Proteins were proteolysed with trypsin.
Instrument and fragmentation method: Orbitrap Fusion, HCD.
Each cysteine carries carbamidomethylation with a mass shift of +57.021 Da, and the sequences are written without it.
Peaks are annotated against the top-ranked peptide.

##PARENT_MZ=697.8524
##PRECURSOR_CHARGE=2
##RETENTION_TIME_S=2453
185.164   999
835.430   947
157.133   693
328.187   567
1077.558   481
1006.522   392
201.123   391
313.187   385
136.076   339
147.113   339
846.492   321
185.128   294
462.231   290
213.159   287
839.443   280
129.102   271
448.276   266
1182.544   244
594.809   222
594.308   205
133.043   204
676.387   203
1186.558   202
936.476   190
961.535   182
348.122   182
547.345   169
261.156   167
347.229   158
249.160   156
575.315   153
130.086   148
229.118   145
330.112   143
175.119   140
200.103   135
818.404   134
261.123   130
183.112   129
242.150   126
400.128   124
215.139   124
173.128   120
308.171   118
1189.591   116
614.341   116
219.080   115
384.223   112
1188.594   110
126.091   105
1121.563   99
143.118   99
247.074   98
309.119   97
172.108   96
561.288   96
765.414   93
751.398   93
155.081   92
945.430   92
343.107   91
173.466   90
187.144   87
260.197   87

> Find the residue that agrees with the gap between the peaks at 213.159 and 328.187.
The distance between the peaks is 115.028, which fits the residue mass of aspartate (D), 115.027.

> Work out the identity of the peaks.
y1-H2O 129.102, y1-NH3 130.086, imm(Y) 136.076, y1 147.113, a2 185.164, b2 213.159, b3 328.187, internal DMT-H2O 330.112, internal DMT 348.122, y4 462.231, y5 575.315, y7-NH3 818.404, y7 835.430, y8 936.476, y10 1182.544

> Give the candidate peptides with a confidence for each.
LVDMTPYINNSK (99%)

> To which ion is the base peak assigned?
That's a2 at m/z 185.164, in other words the first 2 residues (LV), charge 1+, minus CO.